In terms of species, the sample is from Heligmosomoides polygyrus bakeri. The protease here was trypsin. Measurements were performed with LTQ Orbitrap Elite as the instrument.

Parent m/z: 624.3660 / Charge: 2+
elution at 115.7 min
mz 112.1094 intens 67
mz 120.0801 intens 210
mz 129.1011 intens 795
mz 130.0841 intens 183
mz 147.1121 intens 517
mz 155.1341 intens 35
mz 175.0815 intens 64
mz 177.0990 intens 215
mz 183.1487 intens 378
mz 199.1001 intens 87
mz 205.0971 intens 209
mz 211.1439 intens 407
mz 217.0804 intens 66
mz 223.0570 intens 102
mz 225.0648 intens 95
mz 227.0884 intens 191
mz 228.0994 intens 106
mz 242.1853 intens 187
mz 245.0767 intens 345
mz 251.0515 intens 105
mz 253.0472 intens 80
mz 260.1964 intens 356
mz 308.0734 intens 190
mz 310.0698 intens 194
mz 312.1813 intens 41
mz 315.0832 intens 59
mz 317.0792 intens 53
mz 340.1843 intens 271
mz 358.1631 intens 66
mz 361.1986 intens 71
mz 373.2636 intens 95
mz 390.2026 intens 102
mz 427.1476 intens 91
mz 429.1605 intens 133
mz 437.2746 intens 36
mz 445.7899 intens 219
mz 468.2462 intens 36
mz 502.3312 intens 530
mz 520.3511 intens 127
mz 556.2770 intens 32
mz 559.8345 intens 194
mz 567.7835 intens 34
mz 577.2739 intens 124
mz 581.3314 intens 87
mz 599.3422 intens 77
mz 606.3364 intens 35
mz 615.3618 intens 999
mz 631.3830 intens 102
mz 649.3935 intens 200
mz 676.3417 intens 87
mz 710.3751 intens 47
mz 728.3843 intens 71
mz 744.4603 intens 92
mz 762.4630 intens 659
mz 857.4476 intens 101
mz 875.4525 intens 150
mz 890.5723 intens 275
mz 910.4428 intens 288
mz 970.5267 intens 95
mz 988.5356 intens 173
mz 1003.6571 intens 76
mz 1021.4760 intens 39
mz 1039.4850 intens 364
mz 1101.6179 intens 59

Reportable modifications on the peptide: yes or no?
None to report.

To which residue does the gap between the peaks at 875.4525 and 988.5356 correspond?
The spacing comes out at 113.0831. That corresponds to leucine or isoleucine (L/I), residue mass 113.0841.

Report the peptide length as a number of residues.
It has 10 residues.

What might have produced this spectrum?
1. EDLKLEFLLK (prob. 99%)

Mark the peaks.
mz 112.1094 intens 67 [?]
mz 120.0801 intens 210 [imm(F)]
mz 129.1011 intens 795 [y1-18]
mz 130.0841 intens 183 [y1-17]
mz 147.1121 intens 517 [y1]
mz 155.1341 intens 35 [?]
mz 175.0815 intens 64 [?]
mz 177.0990 intens 215 [?]
mz 183.1487 intens 378 [?]
mz 199.1001 intens 87 [?]
mz 205.0971 intens 209 [?]
mz 211.1439 intens 407 [?]
mz 217.0804 intens 66 [a2]
mz 223.0570 intens 102 [?]
mz 225.0648 intens 95 [?]
mz 227.0884 intens 191 [?]
mz 228.0994 intens 106 [?]
mz 242.1853 intens 187 [y2-18]
mz 245.0767 intens 345 [b2]
mz 251.0515 intens 105 [?]
mz 253.0472 intens 80 [?]
mz 260.1964 intens 356 [y2]
mz 308.0734 intens 190 [?]
mz 310.0698 intens 194 [?]
mz 312.1813 intens 41 [?]
mz 315.0832 intens 59 [?]
mz 317.0792 intens 53 [?]
mz 340.1843 intens 271 [?]
mz 358.1631 intens 66 [b3]
mz 361.1986 intens 71 [?]
mz 373.2636 intens 95 [?]
mz 390.2026 intens 102 [internal-LEF]
mz 427.1476 intens 91 [?]
mz 429.1605 intens 133 [?]
mz 437.2746 intens 36 [y7-17(2+)]
mz 445.7899 intens 219 [y7(2+)]
mz 468.2462 intens 36 [b4-18]
mz 502.3312 intens 530 [y8(2+)]
mz 520.3511 intens 127 [y4]
mz 556.2770 intens 32 [?]
mz 559.8345 intens 194 [?]
mz 567.7835 intens 34 [?]
mz 577.2739 intens 124 [?]
mz 581.3314 intens 87 [b5-18]
mz 599.3422 intens 77 [b5]
mz 606.3364 intens 35 [?]
mz 615.3618 intens 999 [precursor-18(2+)]
mz 631.3830 intens 102 [y5-18]
mz 649.3935 intens 200 [y5]
mz 676.3417 intens 87 [?]
mz 710.3751 intens 47 [b6-18]
mz 728.3843 intens 71 [b6]
mz 744.4603 intens 92 [y6-18]
mz 762.4630 intens 659 [?]
mz 857.4476 intens 101 [b7-18]
mz 875.4525 intens 150 [b7]
mz 890.5723 intens 275 [y7]
mz 910.4428 intens 288 [?]
mz 970.5267 intens 95 [b8-18]
mz 988.5356 intens 173 [b8]
mz 1003.6571 intens 76 [y8]
mz 1021.4760 intens 39 [?]
mz 1039.4850 intens 364 [?]
mz 1101.6179 intens 59 [b9]

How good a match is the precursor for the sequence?
m/z calculated: 624.3659. Resulting error: +0.1 ppm.